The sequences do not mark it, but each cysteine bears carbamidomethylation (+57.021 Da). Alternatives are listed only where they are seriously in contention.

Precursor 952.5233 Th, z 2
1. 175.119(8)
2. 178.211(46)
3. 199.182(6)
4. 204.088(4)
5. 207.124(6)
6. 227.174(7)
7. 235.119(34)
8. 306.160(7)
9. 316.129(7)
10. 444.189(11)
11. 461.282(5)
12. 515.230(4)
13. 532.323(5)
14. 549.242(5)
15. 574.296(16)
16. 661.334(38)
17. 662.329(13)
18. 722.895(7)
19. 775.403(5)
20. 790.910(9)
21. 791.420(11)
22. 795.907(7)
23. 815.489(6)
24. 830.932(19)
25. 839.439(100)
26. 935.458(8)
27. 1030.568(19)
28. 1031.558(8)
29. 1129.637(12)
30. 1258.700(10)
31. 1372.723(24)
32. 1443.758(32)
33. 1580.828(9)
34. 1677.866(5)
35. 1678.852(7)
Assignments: 175.119 is y1; 574.296 is y5; 815.489 is y7; 1030.568 is y9; 1129.637 is y10; 1372.723 is y12; 1443.758 is y13; 1580.828 is y14; 790.910 is y14(2+); 1677.866 is y15; 839.439 is y15(2+); 227.174 is b2; 461.282 is b4; 532.323 is b5; 775.403 is b7; 830.932 is y15-NH3(2+); 199.182 is a2; 207.124 is internal-PH-CO; 235.119 is internal-PH; 306.160 is internal-PHA; 549.242 is internal-PHANE
Call: LLPHANEVSQKIGENVR
Confidence in the match: firm
Could also be: none
Modified residues: none
Formula: C82H138N26O26
Error: +2.4 ppm
Explained intensity: 65%

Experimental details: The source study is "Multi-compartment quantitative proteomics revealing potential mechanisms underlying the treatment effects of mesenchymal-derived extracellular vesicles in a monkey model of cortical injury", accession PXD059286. Sample source (organism): Macaca mulatta. Experimental condition: material: depleted plasma; health: cortical injury of primary motor cortex; time: 14 days after injury (before second infusion). Enzyme used for proteolysis: trypsin. Data were collected with HCD fragmentation on Orbitrap Fusion Lumos.